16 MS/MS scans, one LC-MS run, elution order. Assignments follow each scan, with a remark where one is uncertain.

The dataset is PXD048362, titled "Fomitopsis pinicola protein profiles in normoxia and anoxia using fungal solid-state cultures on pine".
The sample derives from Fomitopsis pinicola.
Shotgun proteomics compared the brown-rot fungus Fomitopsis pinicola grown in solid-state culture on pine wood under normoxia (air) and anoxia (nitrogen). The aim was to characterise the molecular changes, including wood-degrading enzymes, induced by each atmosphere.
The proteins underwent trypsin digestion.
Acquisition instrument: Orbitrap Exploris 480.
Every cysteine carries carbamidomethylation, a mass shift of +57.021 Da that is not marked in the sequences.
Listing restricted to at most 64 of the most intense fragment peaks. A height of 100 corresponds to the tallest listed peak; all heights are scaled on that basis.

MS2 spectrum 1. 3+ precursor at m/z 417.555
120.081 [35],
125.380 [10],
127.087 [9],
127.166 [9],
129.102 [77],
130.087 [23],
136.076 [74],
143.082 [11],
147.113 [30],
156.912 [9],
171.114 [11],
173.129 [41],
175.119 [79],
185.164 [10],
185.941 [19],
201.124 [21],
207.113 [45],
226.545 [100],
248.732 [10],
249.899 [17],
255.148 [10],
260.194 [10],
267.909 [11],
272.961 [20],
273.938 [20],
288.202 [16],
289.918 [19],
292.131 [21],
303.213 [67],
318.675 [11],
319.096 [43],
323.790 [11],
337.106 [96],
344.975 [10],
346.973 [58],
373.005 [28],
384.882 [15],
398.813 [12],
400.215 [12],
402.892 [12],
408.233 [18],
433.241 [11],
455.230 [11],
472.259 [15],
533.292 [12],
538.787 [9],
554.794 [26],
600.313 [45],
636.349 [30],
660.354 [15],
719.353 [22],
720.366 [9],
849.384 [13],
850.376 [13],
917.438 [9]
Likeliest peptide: unassigned

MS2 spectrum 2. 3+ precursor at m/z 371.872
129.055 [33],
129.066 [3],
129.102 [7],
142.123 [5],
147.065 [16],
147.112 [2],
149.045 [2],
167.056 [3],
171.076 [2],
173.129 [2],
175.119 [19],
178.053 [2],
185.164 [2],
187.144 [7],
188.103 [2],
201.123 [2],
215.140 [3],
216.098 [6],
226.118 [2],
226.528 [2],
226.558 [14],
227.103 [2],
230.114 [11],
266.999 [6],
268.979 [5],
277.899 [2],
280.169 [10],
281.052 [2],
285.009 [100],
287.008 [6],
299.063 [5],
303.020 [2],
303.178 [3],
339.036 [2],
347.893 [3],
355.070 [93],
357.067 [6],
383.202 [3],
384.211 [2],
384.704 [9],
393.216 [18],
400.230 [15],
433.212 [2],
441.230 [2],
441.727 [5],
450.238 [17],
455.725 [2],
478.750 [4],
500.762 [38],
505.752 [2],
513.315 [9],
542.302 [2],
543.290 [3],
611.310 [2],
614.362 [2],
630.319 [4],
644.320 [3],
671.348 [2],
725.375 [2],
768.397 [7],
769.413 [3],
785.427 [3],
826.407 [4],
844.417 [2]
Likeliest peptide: ITNPELRDR (confidence 0.90)
Molecular formula: C46H80N16O16
Peak annotations:
y8(2+)	500.762
y1	175.119
y6(2+)	393.216
y7(2+)	450.238
y4(2+)	280.169
y6-NH3(2+)	384.704
y6-NH3	768.397
a2	187.144
y7-NH3(2+)	441.727
y6	785.427
b2	215.140
y5-NH3	671.348
y4-NH3	542.302
internal-PELRD	611.310
y6-H2O(2+)	384.211
y7-H2O(2+)	441.230

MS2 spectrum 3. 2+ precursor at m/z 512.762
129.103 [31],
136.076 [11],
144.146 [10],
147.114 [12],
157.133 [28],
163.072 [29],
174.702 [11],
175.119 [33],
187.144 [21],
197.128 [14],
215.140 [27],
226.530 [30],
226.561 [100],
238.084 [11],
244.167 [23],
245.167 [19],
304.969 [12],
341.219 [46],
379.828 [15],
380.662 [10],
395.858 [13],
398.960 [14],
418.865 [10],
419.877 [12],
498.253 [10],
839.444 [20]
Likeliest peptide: no reliable match

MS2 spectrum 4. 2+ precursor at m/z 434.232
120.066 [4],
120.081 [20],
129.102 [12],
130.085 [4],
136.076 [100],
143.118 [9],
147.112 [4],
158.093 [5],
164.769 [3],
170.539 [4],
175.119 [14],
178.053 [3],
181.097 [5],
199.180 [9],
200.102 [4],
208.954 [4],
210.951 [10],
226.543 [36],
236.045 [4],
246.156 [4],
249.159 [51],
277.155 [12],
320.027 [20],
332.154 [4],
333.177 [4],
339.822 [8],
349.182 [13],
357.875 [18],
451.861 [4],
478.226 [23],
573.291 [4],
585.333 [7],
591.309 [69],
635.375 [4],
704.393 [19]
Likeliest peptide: YLLESSR (confidence 0.90)
Molecular formula: C38H62N10O13
Peak annotations:
immonium Y	136.076
y5	591.309
a2	249.159
y4	478.226
y6	704.393
y1	175.119
y3	349.182
b2	277.155
y1-NH3	158.093
y3-NH3	332.154

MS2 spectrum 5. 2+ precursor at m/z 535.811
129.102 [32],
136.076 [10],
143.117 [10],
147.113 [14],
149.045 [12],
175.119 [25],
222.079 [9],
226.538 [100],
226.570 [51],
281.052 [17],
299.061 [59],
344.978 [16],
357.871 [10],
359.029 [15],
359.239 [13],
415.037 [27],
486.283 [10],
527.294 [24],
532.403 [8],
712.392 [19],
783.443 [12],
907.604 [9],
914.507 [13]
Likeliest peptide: RMVVPEALR (confidence 0.75)
Peak annotations:
y1	175.119
p-NH3(2+)	527.294
b6	712.392
y8	914.507
y3	359.239
b4	486.283

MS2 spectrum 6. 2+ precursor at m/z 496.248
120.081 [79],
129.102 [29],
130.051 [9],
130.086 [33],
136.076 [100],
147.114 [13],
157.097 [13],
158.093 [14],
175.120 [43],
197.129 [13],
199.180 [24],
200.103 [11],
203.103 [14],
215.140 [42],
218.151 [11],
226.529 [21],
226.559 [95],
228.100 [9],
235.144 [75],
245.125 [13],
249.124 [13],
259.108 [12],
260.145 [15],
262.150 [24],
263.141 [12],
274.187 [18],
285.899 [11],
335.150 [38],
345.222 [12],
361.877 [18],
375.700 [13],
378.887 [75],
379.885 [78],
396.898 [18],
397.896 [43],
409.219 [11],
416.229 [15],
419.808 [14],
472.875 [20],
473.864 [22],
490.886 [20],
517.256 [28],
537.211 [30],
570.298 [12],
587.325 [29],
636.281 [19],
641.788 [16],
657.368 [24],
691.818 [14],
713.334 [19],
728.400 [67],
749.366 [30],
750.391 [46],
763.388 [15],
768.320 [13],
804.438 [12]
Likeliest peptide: ELLVSDCR (confidence 0.85)
Molecular formula: C40H70N12O15S
Peak annotations:
y1	175.120
a2	215.140
y2	335.150
y4	537.211
y6	749.366
y5	636.281
y1-NH3	158.093

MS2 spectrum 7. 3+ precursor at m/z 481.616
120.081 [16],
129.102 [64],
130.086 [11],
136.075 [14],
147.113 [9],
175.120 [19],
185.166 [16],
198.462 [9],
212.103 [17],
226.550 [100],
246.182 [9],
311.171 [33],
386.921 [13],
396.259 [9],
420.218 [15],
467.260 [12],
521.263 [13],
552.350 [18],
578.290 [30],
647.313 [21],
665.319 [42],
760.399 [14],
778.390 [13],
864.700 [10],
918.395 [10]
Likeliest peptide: unassigned

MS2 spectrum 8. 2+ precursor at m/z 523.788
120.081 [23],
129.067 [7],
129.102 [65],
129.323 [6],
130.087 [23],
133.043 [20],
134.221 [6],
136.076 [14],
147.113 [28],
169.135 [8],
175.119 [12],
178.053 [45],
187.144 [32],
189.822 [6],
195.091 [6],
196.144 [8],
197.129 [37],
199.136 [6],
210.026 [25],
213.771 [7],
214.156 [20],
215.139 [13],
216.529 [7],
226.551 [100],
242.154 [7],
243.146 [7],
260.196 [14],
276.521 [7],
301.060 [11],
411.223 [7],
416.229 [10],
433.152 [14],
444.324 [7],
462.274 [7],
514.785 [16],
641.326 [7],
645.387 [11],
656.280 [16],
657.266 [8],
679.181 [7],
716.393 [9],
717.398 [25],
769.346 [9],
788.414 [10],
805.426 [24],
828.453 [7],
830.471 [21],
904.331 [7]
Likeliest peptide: QICSNALLK (confidence 0.90)
Molecular formula: C44H79N13O14S
Peak annotations:
y1-H2O	129.102
y1	147.113
y7	805.426
y1-NH3	130.087
immonium C(cam)	133.043
a2	214.156
p-H2O(2+)	514.785
b6-H2O	656.280
internal-CSNA	433.152
y2	260.196
y6	645.387
b6-NH3	657.266
b2	242.154
y4	444.324

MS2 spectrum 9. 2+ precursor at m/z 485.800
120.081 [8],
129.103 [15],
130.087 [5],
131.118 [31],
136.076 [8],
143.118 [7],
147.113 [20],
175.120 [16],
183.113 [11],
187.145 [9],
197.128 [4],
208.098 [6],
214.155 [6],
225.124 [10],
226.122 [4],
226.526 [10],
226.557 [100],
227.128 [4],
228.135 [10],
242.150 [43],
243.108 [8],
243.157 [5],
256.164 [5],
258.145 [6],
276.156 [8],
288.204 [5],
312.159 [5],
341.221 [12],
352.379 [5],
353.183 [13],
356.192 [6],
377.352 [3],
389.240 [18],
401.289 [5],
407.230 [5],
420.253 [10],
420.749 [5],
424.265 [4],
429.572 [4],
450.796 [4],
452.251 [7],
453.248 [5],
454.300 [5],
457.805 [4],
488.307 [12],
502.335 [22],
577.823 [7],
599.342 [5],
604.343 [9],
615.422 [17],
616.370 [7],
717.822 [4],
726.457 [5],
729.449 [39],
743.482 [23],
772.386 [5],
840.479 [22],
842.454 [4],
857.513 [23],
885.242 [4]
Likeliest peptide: LQLQVLEK (confidence 0.99)
Molecular formula: C44H79N11O13
Peak annotations:
b2	242.150
y6	729.449
y7	857.513
y7-NH3	840.479
y1	147.113
y3	389.240
y1-H2O	129.103
internal-LQV	341.221
y4	488.307
b2-NH3	225.124
y7-H2O(2+)	420.253
y2	276.156
y5	616.370
y2-H2O	258.145
a2	214.155
y7-NH3(2+)	420.749
y5-NH3	599.342
y1-NH3	130.087
internal-LQVL	454.300

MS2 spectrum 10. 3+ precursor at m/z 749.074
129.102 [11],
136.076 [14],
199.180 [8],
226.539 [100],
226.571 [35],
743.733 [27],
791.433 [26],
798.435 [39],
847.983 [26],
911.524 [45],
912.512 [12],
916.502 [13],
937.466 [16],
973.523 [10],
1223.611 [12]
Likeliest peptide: GELNHLESVELARPVLQQGR (confidence 0.60)
Peak annotations:
y14(2+)	791.433
y15(2+)	847.983
y16(2+)	916.502
y17(2+)	973.523

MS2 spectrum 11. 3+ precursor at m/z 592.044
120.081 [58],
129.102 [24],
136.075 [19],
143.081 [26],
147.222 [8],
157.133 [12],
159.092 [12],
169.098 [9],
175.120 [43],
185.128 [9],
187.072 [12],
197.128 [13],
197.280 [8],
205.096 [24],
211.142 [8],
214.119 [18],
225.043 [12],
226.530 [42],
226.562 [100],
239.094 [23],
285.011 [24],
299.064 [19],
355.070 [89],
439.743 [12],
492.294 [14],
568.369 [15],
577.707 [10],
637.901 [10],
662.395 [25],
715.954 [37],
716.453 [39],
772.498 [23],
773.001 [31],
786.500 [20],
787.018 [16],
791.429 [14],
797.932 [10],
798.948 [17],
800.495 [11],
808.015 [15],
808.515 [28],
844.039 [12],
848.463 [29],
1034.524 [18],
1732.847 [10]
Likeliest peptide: AAALGVRPLTLLRPAVR (confidence 0.60)
Peak annotations:
y1	175.120
y13-NH3(2+) M+1	716.453
y13-NH3(2+)	715.954
y14-NH3(2+) M+1	773.001
y15-NH3(2+) M+1	808.515
b2	143.081
y14-NH3(2+)	772.498
b3	214.119
y15-NH3(2+)	808.015
y10(2+)	568.369
b16(2+)	800.495
y11-NH3(2+)	637.901
Probably mixed in: FGEGEAVVFAR (2+, m/z 591.30): b2 205.096, y4 492.294, y6 662.395, y8 848.463, y10 1034.524

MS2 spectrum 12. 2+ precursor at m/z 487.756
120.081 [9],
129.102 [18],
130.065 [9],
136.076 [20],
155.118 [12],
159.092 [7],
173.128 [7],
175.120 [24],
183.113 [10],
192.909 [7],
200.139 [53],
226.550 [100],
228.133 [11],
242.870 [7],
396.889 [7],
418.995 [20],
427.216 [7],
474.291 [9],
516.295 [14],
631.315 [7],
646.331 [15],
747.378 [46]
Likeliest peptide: NLTGDWLR (confidence 0.75)
Peak annotations:
a2	200.139
y6	747.378
y1	175.120
y5	646.331
b2	228.133
y3	474.291
immonium W	159.092

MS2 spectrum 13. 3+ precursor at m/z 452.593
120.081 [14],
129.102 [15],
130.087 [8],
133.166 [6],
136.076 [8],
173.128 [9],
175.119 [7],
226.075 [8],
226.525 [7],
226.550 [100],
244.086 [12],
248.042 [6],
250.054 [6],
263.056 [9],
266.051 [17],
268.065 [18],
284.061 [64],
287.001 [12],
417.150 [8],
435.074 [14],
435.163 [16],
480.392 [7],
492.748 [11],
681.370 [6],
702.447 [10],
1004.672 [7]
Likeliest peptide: no confident match

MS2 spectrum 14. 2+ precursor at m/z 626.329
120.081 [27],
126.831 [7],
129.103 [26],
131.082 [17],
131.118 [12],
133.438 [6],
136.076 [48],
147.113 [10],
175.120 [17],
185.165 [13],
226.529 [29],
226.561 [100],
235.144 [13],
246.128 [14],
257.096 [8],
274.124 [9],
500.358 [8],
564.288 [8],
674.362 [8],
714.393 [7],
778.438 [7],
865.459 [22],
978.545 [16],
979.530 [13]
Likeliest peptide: LCISTLGQFGR (confidence 0.90)
Molecular formula: C54H90N16O16S
Peak annotations:
immonium F	120.081
y8	865.459
y1	175.120
y9	978.545
a2	246.128
b2	274.124
y5	564.288
y7	778.438

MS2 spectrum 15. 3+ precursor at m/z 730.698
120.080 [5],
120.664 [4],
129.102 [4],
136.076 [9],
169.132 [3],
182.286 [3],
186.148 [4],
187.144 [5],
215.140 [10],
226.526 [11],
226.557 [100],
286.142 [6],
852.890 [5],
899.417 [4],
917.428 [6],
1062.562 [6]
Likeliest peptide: KTMDSFFDGLAEKYAELPK (confidence 0.40)
Peak annotations:
immonium Y	136.076
b16(2+)	917.428
b15(2+)	852.890
immonium F	120.080
y1-H2O	129.102

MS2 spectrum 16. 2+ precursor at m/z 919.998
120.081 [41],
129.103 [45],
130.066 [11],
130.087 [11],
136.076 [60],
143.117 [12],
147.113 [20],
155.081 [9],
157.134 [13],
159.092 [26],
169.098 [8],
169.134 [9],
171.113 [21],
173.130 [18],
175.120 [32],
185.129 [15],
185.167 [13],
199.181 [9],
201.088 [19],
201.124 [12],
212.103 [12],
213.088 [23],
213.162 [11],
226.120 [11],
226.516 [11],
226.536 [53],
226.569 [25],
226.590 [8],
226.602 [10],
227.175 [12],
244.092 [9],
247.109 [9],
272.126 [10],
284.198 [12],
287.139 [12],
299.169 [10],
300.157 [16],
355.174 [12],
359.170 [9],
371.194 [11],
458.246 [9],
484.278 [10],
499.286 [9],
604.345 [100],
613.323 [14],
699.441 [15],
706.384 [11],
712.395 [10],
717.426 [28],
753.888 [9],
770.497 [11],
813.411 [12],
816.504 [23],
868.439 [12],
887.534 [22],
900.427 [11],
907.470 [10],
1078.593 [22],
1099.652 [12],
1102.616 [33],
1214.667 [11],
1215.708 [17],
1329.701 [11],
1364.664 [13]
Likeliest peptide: unassigned